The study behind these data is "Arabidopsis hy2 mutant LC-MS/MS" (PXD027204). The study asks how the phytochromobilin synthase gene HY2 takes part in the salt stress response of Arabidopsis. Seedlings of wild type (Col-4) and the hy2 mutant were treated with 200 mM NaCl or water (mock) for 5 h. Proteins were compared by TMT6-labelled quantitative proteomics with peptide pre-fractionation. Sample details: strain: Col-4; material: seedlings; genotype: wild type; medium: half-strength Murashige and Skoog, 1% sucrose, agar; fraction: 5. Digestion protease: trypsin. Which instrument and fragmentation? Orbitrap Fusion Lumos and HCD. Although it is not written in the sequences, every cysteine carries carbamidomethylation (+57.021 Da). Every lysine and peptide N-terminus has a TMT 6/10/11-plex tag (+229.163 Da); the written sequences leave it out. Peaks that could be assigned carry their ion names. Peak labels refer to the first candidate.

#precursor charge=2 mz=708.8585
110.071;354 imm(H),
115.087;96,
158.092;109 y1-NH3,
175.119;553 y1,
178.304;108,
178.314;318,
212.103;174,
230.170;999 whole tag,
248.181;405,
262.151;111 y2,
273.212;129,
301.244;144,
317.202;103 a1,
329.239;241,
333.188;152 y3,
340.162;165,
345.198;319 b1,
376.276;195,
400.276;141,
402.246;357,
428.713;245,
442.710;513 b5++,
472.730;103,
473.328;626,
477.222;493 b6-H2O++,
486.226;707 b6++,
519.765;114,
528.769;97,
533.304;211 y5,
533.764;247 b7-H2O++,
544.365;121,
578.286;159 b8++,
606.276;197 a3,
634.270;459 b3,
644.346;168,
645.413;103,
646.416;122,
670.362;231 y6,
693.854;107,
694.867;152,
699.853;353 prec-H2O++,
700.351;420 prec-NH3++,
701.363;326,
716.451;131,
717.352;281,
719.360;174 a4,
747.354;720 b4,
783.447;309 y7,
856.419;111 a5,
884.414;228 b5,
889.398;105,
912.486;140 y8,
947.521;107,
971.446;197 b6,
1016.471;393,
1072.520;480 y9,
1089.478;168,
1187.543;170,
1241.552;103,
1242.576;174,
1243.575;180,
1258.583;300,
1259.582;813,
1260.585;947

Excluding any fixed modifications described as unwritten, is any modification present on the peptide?
No reportable modification.

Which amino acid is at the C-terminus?
Arginine, i.e. R.

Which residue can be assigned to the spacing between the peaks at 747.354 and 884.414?
Observed 137.060, residue mass 137.059, matched to histidine (H).

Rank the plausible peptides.
DCELHSIASR (prob. 99%)

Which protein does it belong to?
Probable pectinesterase 68 (PME68, Q8LPF3), residues 232 to 241 (other genes whose proteins hold it: 3).

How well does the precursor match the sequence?
Calc. m/z 708.8588, error -0.4 ppm.

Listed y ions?
y1, y2, y3, y5, y6, y7, y8 and y9.

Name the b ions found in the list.
b1, b3, b4, b5, b6 and b8.